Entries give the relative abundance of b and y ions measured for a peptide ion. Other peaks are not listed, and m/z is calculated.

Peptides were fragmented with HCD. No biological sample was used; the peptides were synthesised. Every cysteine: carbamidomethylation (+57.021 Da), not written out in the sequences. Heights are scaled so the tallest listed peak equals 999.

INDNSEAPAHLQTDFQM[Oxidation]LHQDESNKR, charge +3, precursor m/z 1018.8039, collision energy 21
1013.476,999 = y8
1156.048,253 = y19++
774.865,151 = y12++
1191.566,86 = y20++
175.119,50 = y1
1506.682,49 = b14
1003.473,45 = y16++
633.331,43 = y5
946.931,41 = y15++
744.316,40 = b7
673.279,39 = b6
1256.088,32 = y21++
876.417,31 = y7
1072.003,31 = y17++
1089.997,28 = b19++
1049.465,27 = b10
1211.540,26 = b21++
507.242,26 = y8++
504.289,24 = y4
1162.549,24 = b11
912.406,24 = b9
1356.625,22 = y23++
832.378,22 = y13++
1299.604,21 = y22++
343.161,18 = b3

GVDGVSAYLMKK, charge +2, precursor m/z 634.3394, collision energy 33
147.113,999 = y1
840.465,602 = y7
1111.582,448 = y10
157.097,304 = b2
275.208,297 = y2
329.146,194 = b4
996.555,192 = y9
272.124,186 = b3
406.248,183 = y3
939.533,182 = y8
753.433,165 = y6

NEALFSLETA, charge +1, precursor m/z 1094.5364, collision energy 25
428.214,999 = b4
315.130,861 = b3
904.441,650 = b8
575.282,593 = b5
662.314,495 = b6
775.398,351 = b7
1005.489,333 = b9
244.093,265 = b2
667.330,242 = y6
780.414,128 = y7
520.261,75 = y5
320.145,45 = y3
851.451,44 = y8
433.229,35 = y4

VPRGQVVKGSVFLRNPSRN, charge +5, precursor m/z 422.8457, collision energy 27
623.836,999 = y11++
687.884,634 = y12++
538.310,482 = b5
502.275,421 = y8++
637.378,412 = b6
428.741,234 = y7++
458.925,182 = y12+++
595.325,118 = y10++
504.801,105 = b10++
269.658,96 = b5++
737.418,86 = y13++
491.948,78 = y13+++
473.247,71 = y4
551.809,68 = y9++
587.290,45 = y5
237.127,36 = y4++
736.446,35 = b7
372.199,35 = y6++
319.193,32 = b6++
133.061,31 = y1
586.664,22 = y16+++
524.970,22 = y14+++
554.335,19 = b11++
376.194,18 = y3
546.658,17 = b15+++
335.186,17 = y8+++
461.285,14 = b9++
197.128,13 = b2
289.162,11 = y2
508.644,10 = b14+++
432.774,9 = b8++
368.209,7 = y9+++

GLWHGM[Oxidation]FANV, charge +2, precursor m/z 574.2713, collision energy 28
916.413,999 = b8
232.129,662 = y2
1030.456,537 = b9
118.086,468 = y1
698.308,444 = b6
458.710,283 = b8++
515.732,235 = b9++
551.273,175 = b5
494.251,163 = b4
423.192,155 = b7++
171.113,105 = b2

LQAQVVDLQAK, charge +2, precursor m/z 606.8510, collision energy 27
971.552,999 = y9
242.150,694 = b2
673.388,369 = y6
772.456,305 = y7
900.515,210 = y8
313.187,176 = b3
574.320,164 = y5
459.293,99 = y4
441.246,66 = b4
346.208,56 = y3
540.314,55 = b5
550.309,48 = y10++
218.150,46 = y2
754.409,28 = b7
147.113,24 = y1
639.382,15 = b6
1099.611,14 = y10
486.280,11 = y9++
1066.589,7 = b10
867.493,6 = b8
450.761,6 = y8++
995.552,4 = b9
386.732,2 = y7++

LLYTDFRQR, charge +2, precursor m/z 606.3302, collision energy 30
303.677,999 = y4++
227.175,468 = b2
493.246,353 = y7++
175.119,256 = y1
549.788,240 = y8++
985.485,150 = y7
822.422,107 = y6
303.178,103 = y2
1037.542,78 = b8
721.374,72 = y5
390.239,68 = b3
909.483,60 = b7
411.714,56 = y6++
361.191,41 = y5++
459.279,17 = y3

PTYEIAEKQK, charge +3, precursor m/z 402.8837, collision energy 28
491.214,999 = b4
555.295,904 = y9++
603.346,785 = y5
504.772,495 = y8++
532.309,460 = y4
845.473,377 = y7
716.430,323 = y6
302.177,267 = y5++
199.108,235 = b2
147.113,188 = y1
604.298,182 = b5
358.719,172 = y6++
403.266,170 = y3
275.171,154 = y2
362.171,142 = b3
423.240,130 = y7++
675.335,53 = b6
530.769,46 = b9++
266.658,45 = y4++

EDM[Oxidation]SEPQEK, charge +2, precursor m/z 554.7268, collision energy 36
501.267,999 = y4
717.341,202 = y6
276.155,152 = y2
147.113,88 = y1
404.214,56 = y3
630.309,51 = y5
245.077,42 = b2
392.112,30 = b3
864.377,27 = y7
251.137,10 = y4++